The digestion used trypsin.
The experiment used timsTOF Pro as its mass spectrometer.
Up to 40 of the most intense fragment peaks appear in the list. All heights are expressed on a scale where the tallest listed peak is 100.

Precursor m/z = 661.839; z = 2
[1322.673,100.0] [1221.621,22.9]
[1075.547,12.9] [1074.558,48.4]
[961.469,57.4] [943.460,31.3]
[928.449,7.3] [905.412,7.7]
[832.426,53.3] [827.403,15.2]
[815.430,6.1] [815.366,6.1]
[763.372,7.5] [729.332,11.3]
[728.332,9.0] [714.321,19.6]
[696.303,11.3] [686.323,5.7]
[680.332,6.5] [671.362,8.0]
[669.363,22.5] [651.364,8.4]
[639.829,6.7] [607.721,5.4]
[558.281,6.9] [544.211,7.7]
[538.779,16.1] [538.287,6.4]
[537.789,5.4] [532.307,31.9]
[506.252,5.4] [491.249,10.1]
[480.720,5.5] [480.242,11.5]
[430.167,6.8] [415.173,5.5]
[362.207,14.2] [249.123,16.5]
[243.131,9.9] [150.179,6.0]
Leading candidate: TFIEYHNAVTK
P(correct): 99%
Mods: none
Theoretical neutral mass: 1321.6667 Da
Cleavages seen: 7 of 10
Observed mass: 1321.663 Da
Peak labels: 249.123 -> b2; 362.207 -> b3; 415.173 -> internal YHN; 491.249 -> b4; 532.307 -> y5; 544.211 -> internal EYHN; 669.363 -> y6; 832.426 -> y7; 905.412 -> b7; 943.460 -> y8-H2O; 961.469 -> y8; 1074.558 -> y9; 1221.621 -> y10; 1322.673 -> precursor